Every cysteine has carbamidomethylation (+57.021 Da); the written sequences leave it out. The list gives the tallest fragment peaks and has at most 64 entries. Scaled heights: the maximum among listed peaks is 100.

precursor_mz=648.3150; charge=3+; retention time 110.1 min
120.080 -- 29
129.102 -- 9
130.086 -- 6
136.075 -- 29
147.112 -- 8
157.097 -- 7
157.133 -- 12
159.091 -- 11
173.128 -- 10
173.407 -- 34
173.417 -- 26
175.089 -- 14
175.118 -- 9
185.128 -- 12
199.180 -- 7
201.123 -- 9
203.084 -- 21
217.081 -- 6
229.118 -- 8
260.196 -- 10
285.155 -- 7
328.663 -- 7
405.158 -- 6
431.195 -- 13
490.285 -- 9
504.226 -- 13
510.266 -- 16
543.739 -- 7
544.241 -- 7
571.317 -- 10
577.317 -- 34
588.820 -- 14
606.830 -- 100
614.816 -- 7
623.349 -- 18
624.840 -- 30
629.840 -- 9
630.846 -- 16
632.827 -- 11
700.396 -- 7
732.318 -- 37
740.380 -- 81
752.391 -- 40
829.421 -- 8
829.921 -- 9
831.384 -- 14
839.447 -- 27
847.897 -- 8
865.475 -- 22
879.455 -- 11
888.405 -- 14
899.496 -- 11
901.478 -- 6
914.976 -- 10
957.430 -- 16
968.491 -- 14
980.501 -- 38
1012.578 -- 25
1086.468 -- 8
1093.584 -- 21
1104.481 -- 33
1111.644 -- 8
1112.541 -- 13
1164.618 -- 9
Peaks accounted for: 120.08 [imm(F)], 129.10 [y_1-18], 130.09 [y_1-17], 136.08 [imm(Y)], 147.11 [y_1], 260.20 [y_2], 405.16 [internal-PFC], 490.29 [y_4], 504.23 [b_4], 577.32 [y_5], 732.32 [b_6], 740.38 [y_6], 831.38 [b_7], 839.45 [y_7], 888.41 [b_8], 957.43 [b_9-18], 968.49 [y_8], 1086.47 [b_10-18], 1104.48 [b_10], 1112.54 [y_10]
Match: VPFCPMVGSEVYSTEIK [98%]
PTMs: only the fixed ones | Elemental formula: C87H135N19O27S2 | Error: +0.8 ppm | Matched intensity: 37% | Bonds covered: 11 of 16 | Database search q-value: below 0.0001 | Source protein: RuvB-like 1 (RUVBL1, Q9Y265) | Position in protein: 91-107 | Species: Homo sapiens | Neutral mass: 1941.923 Da | Residues the ladder does not order: V1-C4, P5-M6, T14-E15
Another precursor seems to contribute: MALDIEIATYR (2+, m/z 648.34): 175.12 [y_1], 203.08 [b_2], 431.20 [b_4], 510.27 [y_4], 623.35 [y_5], 752.39 [y_6], 865.48 [y_7], 980.50 [y_8], 1093.58 [y_9], 1164.62 [y_10]

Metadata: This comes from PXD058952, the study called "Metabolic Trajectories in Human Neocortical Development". Organism of origin: Homo sapiens. Proteins were subjected to digestion with trypsin. Acquired on Orbitrap Fusion with HCD.